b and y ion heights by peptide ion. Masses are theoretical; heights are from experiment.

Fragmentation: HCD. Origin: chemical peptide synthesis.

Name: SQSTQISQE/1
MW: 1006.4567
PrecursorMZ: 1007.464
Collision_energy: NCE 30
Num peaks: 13
216.098 100 b(2)
276.119 15 y(2)
303.130 33 b(3)
363.151 23 y(3)
404.178 17 b(4)
476.235 10 y(4)
532.236 59 b(5)
604.294 10 y(5)
645.320 45 b(6)
705.341 3 y(6)
732.352 9 b(7)
792.373 3 y(7)
860.411 2 b(8)

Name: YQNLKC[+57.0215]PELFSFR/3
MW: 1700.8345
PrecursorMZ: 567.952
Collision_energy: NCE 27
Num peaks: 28
175.119 6 y(1)
278.648 5 y(4)^2
292.129 63 b(2)
322.187 5 y(2)
335.190 2 y(5)^2
404.195 5 b(6)^2
406.172 15 b(3)
409.219 33 y(3)
448.237 24 y(7)^2
452.721 2 b(7)^2
517.242 16 b(8)^2
519.256 12 b(4)
528.253 12 y(8)^2
556.288 87 y(4)
573.784 5 b(9)^2
592.300 28 y(9)^2
647.351 3 b(5)
648.842 16 y(10)^2
669.372 50 y(5)
705.864 100 y(11)^2
769.893 13 y(12)^2
798.414 8 y(6)
807.382 12 b(6)
895.467 42 y(7)
1033.477 8 b(8)
1055.498 25 y(8)
1146.561 2 b(9)
1183.593 5 y(9)

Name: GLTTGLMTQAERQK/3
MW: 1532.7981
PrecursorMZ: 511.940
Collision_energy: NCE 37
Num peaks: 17
147.113 60 y(1)
171.113 69 b(2)
272.160 31 b(3)
316.180 6 y(5)^2
373.208 11 b(4)
430.733 20 y(7)^2
431.272 11 y(3)
496.253 44 y(8)^2
560.315 29 y(4)
581.306 36 y(10)^2
631.352 83 y(5)
631.830 20 y(11)^2
682.354 21 y(12)^2
759.411 55 y(6)
860.458 100 y(7)
991.499 66 y(8)
1161.604 22 y(10)